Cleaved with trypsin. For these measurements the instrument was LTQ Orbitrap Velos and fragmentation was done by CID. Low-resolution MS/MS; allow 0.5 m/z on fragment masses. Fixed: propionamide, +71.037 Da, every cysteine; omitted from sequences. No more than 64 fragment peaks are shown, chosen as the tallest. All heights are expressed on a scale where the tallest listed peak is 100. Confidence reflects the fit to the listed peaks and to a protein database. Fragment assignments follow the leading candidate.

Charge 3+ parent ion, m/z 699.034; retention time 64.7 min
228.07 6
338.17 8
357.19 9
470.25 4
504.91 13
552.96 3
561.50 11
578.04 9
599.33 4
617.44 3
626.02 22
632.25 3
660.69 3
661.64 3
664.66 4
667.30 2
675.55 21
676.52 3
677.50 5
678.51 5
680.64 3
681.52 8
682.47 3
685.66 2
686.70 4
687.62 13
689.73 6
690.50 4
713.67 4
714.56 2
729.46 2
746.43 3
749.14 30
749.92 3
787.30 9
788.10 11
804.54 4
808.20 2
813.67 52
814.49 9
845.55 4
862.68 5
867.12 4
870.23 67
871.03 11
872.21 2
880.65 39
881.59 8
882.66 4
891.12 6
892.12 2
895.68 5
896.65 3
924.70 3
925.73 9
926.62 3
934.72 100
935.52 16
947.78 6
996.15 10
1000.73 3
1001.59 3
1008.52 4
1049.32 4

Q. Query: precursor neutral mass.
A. Result 2094.080 Da; calc: (m/z − 1.00728) × 3.

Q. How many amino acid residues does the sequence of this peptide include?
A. Its length is 18 residues.

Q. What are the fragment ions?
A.
1008.52,y9
504.91,y9 2+
561.50,y10 2+
626.02,y11 2+
675.55,y12 2+
749.14,y13 2+
813.67,y14 2+
870.23,y15 2+
934.72,y16 2+
228.07,b2
357.19,b3
470.25,b4
599.33,b5
746.43,b6
845.55,b7
925.73,y16-H2O 2+

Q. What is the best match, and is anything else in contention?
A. NLEIEFVEIPVVHGQTDR
Chance of being right: 99%

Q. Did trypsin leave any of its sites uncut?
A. No missed cleavages.

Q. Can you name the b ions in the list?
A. b2, b3, b4, b5, b6 and b7.

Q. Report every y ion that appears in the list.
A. y9, y10, y11, y12, y13, y14, y15 and y16.

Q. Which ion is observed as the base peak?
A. The ion y16 2+ gives the peak at m/z 934.72; it corresponds to the last 16 residues (EIEFVEIPVVHGQTDR), charge 2+.